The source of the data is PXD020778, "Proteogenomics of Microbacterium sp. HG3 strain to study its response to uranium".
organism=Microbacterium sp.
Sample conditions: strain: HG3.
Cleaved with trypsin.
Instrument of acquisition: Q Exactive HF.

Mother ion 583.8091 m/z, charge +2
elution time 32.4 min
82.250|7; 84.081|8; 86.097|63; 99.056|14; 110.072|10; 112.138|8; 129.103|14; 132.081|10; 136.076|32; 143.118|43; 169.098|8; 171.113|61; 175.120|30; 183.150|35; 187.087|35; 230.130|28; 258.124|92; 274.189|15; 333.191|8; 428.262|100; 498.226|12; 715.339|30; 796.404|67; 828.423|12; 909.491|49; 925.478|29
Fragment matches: 86.097 [immonium L/I], 143.118 [a2], 169.098 [AP internal], 171.113 [b2], 175.120 [y1], 274.189 [y2], 428.262 [y4], 715.339 [y7], 828.423 [y8], 925.478 [y9]
Sequence: AVAPLGDDPGVR
Certainty: 0.90
Elemental formula: C50H83N15O17
Precursor mass error: -4.7 ppm
Intensity explained: 48%
Backbone bonds with an ion: 7 of 11
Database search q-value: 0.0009
Precursor neutral mass: 1165.604 Da
Residues whose order the peaks leave open: A1-V2, G6-D8, P9-G10